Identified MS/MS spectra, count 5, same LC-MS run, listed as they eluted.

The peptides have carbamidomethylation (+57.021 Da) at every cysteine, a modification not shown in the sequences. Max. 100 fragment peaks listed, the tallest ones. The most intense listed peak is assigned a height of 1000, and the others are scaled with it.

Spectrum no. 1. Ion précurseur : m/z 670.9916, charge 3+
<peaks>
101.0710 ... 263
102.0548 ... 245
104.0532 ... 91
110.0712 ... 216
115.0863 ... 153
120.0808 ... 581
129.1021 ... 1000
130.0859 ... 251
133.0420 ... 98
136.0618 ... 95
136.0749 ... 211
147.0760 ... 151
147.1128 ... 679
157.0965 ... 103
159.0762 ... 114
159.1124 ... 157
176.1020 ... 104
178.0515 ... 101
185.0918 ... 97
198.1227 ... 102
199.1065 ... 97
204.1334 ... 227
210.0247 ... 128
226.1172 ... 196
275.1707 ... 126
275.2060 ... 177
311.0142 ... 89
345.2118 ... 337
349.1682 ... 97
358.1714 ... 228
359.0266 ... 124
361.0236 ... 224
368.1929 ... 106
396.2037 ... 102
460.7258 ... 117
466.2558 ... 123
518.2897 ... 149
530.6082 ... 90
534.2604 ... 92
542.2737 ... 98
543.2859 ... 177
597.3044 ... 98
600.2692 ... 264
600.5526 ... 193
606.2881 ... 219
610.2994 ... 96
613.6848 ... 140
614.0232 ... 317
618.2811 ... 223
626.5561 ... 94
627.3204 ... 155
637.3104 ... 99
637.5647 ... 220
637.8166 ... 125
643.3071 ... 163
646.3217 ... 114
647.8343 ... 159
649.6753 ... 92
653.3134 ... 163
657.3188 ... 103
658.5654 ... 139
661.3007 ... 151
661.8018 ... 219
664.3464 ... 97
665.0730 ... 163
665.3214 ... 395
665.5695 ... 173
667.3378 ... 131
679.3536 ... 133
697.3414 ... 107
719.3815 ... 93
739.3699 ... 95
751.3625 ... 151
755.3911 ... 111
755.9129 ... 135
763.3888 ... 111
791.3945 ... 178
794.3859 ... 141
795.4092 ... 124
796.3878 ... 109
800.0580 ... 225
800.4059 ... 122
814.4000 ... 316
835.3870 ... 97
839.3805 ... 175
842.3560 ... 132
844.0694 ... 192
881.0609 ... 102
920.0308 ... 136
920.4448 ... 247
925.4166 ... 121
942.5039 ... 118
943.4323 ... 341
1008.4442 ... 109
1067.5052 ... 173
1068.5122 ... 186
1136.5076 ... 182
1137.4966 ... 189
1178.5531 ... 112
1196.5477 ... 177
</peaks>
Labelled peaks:
- 102.0548: a1
- 120.0808: imm F
- 129.1021: y1-H2O
- 130.0859: y1-NH3
- 133.0420: imm C(cam)
- 147.1128: y1
- 275.2060: y2
- 349.1682: b7-H2O++
- 358.1714: b7++
- 396.2037: y6++
- 460.7258: y7++
- 518.2897: y4
- 534.2604: y8++
- 600.2692: b6-H2O
- 618.2811: b6
- 791.3945: y6
- 796.3878: b8-H2O
- 814.4000: b8
- 920.4448: y7
- 925.4166: b9-H2O
- 943.4323: b9
- 1067.5052: y8
- 1068.5122: y8 M+1
- 1178.5531: y9-H2O
- 1196.5477: y9
Peptide: EASRSSPVEFECINEKK with an M+1 precursor
Reliability: 0.99
Calculated monoisotopic mass: 2008.9524 Da
Organism: Homo sapiens
Order not fixed by the main ion series: E1-S6, C12-I13, N14-E15

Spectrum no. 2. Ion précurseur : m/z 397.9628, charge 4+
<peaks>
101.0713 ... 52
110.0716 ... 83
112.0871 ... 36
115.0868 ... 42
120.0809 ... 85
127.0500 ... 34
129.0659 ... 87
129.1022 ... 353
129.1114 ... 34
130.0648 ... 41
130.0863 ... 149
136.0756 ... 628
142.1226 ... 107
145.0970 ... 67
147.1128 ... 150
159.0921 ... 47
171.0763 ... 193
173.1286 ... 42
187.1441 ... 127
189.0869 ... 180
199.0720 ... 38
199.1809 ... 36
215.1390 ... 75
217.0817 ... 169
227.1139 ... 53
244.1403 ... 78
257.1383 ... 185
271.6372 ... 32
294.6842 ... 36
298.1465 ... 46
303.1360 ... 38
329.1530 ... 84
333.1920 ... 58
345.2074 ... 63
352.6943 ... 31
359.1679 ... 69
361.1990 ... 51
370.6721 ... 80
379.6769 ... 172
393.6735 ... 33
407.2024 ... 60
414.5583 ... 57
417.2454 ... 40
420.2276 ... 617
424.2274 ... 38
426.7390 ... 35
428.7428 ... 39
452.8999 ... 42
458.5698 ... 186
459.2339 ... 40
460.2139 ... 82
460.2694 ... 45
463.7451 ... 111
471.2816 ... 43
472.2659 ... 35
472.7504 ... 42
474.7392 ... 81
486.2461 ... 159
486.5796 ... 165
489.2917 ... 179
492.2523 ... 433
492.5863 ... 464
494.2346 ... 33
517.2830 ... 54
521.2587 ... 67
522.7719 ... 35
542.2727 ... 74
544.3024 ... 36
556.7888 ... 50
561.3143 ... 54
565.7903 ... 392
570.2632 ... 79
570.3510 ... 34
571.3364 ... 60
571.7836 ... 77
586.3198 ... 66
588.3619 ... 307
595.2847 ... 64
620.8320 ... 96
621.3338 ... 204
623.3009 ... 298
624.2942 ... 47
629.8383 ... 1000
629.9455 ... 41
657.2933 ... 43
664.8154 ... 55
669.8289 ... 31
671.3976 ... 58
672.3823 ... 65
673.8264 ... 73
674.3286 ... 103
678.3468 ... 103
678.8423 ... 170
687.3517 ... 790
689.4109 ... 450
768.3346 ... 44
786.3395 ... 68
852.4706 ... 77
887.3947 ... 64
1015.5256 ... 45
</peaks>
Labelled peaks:
- 112.0871: imm R-NH3
- 129.1022: y1-H2O
- 130.0863: y1-NH3
- 136.0756: imm Y
- 147.1128: y1
- 159.0921: imm W
- 187.1441: a2
- 189.0869: internal TD-CO
- 199.0720: internal TD-H2O
- 215.1390: b2
- 217.0817: internal TD
- 244.1403: internal SR
- 294.6842: y4++
- 333.1920: y2
- 345.2074: y5++
- 359.1679: internal DSR
- 407.2024: internal SRY
- 420.2276: y9+++
- 426.7390: y6++
- 458.5698: y10+++
- 460.2139: internal TDSR
- 471.2816: y3-H2O
- 472.2659: y3-NH3
- 489.2917: y3
- 492.2523: y11+++
- 492.5863: y11+++ M+1
- 570.2632: internal SRYY
- 570.3510: y4-H2O
- 571.3364: y4-NH3
- 586.3198: y8++
- 588.3619: y4
- 620.8320: y9-H2O++
- 621.3338: y9-H2O++ M+1
- 629.8383: y9++
- 671.3976: y5-H2O
- 672.3823: y5-NH3
- 678.3468: y10-H2O++
- 678.8423: y10-NH3++
- 687.3517: y10++
- 689.4109: y5
- 852.4706: y6
- 1015.5256: y7
Peptide: ITDSRYYTVRWK with an M+1 precursor
Reliability: 0.99
Calculated monoisotopic mass: 1586.8205 Da
Organism: Homo sapiens
Order not fixed by the main ion series: none

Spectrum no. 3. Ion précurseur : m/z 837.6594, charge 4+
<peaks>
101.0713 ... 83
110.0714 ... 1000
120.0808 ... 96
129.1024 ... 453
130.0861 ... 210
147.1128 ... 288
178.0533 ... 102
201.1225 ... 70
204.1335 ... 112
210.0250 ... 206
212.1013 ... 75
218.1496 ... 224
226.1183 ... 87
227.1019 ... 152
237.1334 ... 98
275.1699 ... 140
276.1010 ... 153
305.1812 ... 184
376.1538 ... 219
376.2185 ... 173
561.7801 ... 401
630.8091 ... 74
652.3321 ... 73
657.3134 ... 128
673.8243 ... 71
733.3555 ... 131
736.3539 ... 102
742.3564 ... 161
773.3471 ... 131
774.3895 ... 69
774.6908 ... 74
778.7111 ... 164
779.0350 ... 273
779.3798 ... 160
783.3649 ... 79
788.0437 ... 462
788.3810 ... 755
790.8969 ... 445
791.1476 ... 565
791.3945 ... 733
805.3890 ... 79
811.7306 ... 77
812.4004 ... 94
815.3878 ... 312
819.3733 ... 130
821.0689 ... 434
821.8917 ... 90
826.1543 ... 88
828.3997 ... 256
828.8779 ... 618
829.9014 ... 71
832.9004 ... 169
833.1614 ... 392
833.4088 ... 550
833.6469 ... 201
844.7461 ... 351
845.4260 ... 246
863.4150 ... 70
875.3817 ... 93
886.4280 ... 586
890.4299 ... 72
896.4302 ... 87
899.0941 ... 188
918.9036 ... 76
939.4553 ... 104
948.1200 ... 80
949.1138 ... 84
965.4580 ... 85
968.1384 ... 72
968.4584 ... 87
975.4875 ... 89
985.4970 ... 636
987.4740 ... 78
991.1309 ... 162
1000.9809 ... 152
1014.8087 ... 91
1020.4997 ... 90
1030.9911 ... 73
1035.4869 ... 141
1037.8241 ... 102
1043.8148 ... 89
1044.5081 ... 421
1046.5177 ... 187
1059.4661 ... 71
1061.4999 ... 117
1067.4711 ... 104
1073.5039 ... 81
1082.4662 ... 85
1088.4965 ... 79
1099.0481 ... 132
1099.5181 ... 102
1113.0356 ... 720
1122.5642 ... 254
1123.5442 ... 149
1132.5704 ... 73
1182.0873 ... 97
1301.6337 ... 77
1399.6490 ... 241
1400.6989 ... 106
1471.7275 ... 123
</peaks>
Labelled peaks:
- 101.0713: imm Q
- 110.0714: imm H
- 120.0808: imm F
- 129.1024: y1-H2O
- 130.0861: y1-NH3
- 147.1128: y1
- 201.1225: y2-NH3
- 218.1496: y2
- 237.1334: internal HV
- 305.1812: y3
- 376.2185: y4
- 561.7801: y10++
- 652.3321: y6
- 673.8243: y12++
- 742.3564: b21+++
- 783.3649: b7-NH3
- 788.0437: b22+++
- 788.3810: b22+++ M+1
- 815.3878: y7
- 821.0689: b23+++
- 832.9004: parent-H2O++++
- 833.1614: parent-NH3++++
- 833.4088: parent-NH3++++ M+1
- 844.7461: b24+++
- 863.4150: b16++
- 886.4280: y8
- 890.4299: y17++
- 899.0941: b25+++
- 948.1200: b26+++
- 965.4580: b18++
- 968.4584: y9-NH3
- 985.4970: y9
- 991.1309: b27+++
- 1000.9809: b19++
- 1014.8087: b28+++
- 1035.4869: b20-H2O++
- 1043.8148: b29+++
- 1044.5081: b20++
- 1113.0356: b21++
- 1122.5642: y10
- 1399.6490: y13-H2O
Peptide: ADLESQRQVPRSEASAFGASHHVAYFEASAK with an M+1 precursor
Reliability: 0.99
Calculated monoisotopic mass: 3345.6127 Da
Organism: Homo sapiens
Order not fixed by the main ion series: A1-A14, S15-A16, F17-G18

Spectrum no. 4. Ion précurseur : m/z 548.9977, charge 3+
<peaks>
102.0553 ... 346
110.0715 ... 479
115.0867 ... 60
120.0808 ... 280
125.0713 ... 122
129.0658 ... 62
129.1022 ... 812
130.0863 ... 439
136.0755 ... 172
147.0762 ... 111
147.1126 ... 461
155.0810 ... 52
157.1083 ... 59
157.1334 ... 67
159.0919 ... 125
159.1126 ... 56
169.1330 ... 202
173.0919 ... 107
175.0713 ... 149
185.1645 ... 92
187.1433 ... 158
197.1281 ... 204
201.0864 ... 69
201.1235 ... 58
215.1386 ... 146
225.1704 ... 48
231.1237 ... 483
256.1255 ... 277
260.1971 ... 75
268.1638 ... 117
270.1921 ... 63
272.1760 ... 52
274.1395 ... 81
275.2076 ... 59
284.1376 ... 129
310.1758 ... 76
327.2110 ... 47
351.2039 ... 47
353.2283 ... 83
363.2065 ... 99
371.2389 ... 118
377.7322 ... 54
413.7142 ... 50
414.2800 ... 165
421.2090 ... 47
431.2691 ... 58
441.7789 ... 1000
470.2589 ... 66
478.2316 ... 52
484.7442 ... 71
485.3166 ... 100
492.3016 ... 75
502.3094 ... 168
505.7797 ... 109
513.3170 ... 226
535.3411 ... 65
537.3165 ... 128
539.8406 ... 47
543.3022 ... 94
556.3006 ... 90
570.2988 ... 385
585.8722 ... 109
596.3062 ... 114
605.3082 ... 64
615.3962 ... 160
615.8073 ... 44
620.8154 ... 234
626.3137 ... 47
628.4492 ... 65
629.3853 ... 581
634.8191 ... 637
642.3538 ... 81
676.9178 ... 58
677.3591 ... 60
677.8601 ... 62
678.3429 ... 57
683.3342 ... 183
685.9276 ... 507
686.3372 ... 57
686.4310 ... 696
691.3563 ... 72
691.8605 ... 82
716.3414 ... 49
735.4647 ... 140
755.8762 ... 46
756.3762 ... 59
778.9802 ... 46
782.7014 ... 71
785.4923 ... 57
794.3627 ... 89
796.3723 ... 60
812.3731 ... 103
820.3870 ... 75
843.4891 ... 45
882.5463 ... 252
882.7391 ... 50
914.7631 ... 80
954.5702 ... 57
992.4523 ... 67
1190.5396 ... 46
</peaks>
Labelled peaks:
- 129.1022: y1-H2O
- 130.0863: y1-NH3
- 147.0762: a2
- 147.1126: y1
- 175.0713: b2
- 274.1395: b3
- 275.2076: y2
- 535.3411: y9++
- 585.8722: y10++
- 629.3853: y11++
- 676.9178: y12-H2O++
- 685.9276: y12++
- 686.4310: y12++ M+1
- 735.4647: y13++
- 778.9802: y14++
Peptide: SSVLSTGNQLLRLKK with an M+1 precursor
Reliability: 0.99
Calculated monoisotopic mass: 1642.9730 Da
Organism: Homo sapiens
Order not fixed by the main ion series: G7-L13

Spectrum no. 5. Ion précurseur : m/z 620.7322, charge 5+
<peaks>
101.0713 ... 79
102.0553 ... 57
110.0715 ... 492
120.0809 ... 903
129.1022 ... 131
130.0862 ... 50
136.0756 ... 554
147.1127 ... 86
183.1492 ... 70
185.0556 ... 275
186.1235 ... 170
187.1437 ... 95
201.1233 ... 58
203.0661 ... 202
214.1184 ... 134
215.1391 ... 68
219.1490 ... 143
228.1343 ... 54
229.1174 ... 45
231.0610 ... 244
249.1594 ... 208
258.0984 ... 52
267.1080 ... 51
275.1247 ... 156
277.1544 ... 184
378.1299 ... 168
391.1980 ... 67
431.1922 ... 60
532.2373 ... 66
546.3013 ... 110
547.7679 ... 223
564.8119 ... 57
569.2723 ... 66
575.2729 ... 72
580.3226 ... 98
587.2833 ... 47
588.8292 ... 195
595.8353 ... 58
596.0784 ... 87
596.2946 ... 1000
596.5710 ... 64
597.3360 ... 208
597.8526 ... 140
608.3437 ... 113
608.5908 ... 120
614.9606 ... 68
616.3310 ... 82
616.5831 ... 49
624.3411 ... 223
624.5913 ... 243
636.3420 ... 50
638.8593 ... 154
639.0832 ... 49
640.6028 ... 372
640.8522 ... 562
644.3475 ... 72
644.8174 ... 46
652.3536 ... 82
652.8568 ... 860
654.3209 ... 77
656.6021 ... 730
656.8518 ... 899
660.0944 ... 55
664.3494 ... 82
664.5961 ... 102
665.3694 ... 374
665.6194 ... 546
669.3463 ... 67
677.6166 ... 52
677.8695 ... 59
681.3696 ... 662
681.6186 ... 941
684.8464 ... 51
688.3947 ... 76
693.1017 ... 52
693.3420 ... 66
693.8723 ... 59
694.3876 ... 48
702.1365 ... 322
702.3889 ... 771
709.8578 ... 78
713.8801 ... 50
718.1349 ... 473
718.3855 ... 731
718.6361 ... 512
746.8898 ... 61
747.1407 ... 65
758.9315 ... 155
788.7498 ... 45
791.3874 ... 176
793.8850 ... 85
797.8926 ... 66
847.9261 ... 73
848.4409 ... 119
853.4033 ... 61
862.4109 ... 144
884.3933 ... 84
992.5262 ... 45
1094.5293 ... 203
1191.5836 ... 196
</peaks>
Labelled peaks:
- 101.0713: imm Q
- 102.0553: imm E
- 110.0715: imm H
- 129.1022: y1-H2O
- 130.0862: y1-NH3
- 136.0756: imm Y
- 147.1127: y1
- 186.1235: a2
- 214.1184: b2
- 391.1980: internal YLN
- 547.7679: y8++
- 587.2833: y9-H2O++
- 588.8292: b10++
- 596.2946: y9++
- 644.3475: b11-NH3++
- 652.8568: b11++
- 693.8723: b12-NH3++
- 702.3889: b12++
- 709.8578: y11++
- 758.9315: b13++
- 791.3874: y12++
- 847.9261: y13++
- 884.3933: y6
- 1094.5293: y8
- 1191.5836: y9
Peptide: NVVHELRITNQVIYLNPPIEECRYK with an M+2 precursor
Reliability: 0.90
Calculated monoisotopic mass: 3096.6179 Da
Organism: Homo sapiens
Order not fixed by the main ion series: N1-V2, V3-N10, L15-N16, P18-I19, E20-Y24

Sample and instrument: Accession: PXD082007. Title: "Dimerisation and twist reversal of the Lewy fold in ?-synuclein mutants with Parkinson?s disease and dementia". The sample derives from Homo sapiens. Sample conditions: material: brain; extract: sarkosyl-insoluble fraction; clinical group: Parkinson's disease; method: label-free LC-MS/MS, Q Exactive Plus. enzyme=trypsin. Method used for fragmentation: HCD.